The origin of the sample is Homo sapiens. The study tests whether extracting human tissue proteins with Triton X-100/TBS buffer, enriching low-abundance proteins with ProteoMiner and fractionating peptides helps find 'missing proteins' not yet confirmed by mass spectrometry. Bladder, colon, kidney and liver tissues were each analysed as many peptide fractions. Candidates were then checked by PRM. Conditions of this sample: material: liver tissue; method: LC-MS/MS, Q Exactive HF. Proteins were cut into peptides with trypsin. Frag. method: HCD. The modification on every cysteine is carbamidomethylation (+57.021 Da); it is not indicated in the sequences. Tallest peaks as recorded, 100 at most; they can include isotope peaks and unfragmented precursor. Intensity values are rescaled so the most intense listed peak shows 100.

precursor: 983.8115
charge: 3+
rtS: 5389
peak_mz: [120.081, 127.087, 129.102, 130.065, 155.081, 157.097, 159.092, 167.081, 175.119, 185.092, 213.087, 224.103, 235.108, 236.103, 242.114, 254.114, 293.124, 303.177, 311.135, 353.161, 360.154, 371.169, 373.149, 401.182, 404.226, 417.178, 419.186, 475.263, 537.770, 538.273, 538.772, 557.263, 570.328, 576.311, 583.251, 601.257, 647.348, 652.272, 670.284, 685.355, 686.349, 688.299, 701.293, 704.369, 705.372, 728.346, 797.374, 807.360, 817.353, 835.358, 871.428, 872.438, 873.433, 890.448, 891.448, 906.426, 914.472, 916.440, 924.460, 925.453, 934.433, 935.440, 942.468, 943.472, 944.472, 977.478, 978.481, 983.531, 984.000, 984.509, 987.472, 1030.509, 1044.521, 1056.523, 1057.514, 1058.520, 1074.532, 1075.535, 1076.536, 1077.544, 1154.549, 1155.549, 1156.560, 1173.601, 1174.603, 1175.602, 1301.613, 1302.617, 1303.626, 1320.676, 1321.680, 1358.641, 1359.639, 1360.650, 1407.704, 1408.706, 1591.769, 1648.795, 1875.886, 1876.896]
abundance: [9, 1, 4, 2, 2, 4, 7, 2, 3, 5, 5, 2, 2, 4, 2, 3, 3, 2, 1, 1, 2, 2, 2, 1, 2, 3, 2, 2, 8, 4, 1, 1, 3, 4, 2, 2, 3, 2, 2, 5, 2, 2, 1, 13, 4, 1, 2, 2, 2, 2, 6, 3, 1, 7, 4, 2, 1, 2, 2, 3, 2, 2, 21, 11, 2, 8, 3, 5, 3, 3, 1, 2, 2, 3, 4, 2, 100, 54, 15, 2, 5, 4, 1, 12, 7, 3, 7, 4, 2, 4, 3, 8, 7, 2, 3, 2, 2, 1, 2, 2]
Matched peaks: immonium F at 120.08, int. GP-CO at 127.09, int. GP at 155.08, int. PS-CO at 157.10, immonium W at 159.09, int. PS-H2O at 167.08, y_1 at 175.12, int. PS at 185.09, int. PD at 213.09, int. GPS-H2O at 224.10, int. SF at 235.11, int. GPS at 242.11, y_3 at 303.18, int. PSW-H2O at 353.16, int. PDF at 360.15, int. PSW at 371.17, int. ADW at 373.15, y_4 at 404.23, int. PDFG at 417.18, y_5 at 475.26, y_11(2+) at 537.77, y_11(2+) M+1 at 538.27, y_11(2+) M+2 at 538.77, b_5 at 570.33, y_6 at 576.31, int. PDFGPS at 601.26, y_7 at 647.35, b_6 at 685.36, y_8-H2O at 686.35, y_8 at 704.37, y_8 M+1 at 705.37, b_13(2+) at 728.35, b_7 at 871.43, b_7 M+1 at 872.44, b_7 M+2 at 873.43, y_9 at 890.45, y_9 M+1 at 891.45, a_8 at 914.47, b_8-H2O at 924.46, b_8-NH3 at 925.45, b_8 at 942.47, b_8 M+1 at 943.47, b_8 M+2 at 944.47, y_10 at 977.48, y_10 M+1 at 978.48, y_11-H2O at 1056.52, y_11-NH3 at 1057.51, y_11-NH3 M+1 at 1058.52, y_11 at 1074.53, y_11 M+1 at 1075.54, y_11 M+2 at 1076.54, y_11 M+3 at 1077.54, b_10 at 1154.55, b_10 M+1 at 1155.55, b_10 M+2 at 1156.56, y_12 at 1173.60, y_12 M+1 at 1174.60, y_12 M+2 at 1175.60, b_11 at 1301.61, b_11 M+1 at 1302.62, b_11 M+2 at 1303.63, y_13 at 1320.68, y_13 M+1 at 1321.68, b_12 at 1358.64, b_12 M+1 at 1359.64, b_12 M+2 at 1360.65, y_14 at 1407.70, y_14 M+1 at 1408.71, y_16 at 1591.77, y_17 at 1648.80, b_17 at 1875.89, b_17 M+1 at 1876.90
Potential peptides:
#1 KLQQ[+0.9840]ADWAPDFGPSSFVPSWGATATGAR - strong, 85%
#2 KLQ[+0.9840]QADWAPDFGPSSFVPSWGATATGAR - very weak, 10%
The doubt is over which residue is modified.
Modifications: deamidation on Q4; Chemical formula: C134H193N35O41; Monoisotopic mass: 2948.4093 Da; Error: +1.1 ppm; Cleavages seen: 21 of 27; Organism: Homo sapiens; Precursor neutral mass: 2948.413 Da; Stretches of unproven order: K1-A5, P9-D10, G26-A27